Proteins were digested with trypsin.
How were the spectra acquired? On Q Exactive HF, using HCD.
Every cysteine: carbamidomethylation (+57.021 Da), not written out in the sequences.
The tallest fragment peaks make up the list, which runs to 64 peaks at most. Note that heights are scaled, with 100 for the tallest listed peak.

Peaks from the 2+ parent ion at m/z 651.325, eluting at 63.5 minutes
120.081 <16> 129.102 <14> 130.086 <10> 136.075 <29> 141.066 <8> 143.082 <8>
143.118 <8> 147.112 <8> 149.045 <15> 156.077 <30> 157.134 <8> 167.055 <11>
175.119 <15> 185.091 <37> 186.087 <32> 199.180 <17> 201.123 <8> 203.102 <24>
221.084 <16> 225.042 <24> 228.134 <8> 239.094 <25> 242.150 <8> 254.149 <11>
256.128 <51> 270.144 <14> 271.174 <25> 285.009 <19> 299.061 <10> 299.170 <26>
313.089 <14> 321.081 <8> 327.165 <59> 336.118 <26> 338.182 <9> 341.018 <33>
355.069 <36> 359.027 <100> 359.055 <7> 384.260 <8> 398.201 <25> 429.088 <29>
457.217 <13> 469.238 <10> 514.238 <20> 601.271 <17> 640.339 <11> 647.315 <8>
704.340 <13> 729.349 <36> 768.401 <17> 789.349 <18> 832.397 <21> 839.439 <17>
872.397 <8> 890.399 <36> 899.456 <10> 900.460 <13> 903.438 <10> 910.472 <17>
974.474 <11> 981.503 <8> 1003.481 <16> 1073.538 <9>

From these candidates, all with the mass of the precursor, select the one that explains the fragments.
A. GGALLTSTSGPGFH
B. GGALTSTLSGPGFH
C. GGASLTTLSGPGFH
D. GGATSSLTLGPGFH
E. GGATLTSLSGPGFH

A, GGALLTSTSGPGFH. Ion matches (b and y): 9 for A, 7 for B, 5 for C, 4 for D and 5 for E.

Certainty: 0.99
Matched peaks: F immonium (120.081) | y1 (156.077) | b3 (186.087) | a4 (271.174) | b4 (299.170) | y4 (457.217) | y5 (514.238) | y6 (601.271) | y8 (789.349) | y9 (890.399) | b12-H2O (981.503) | y10 (1003.481)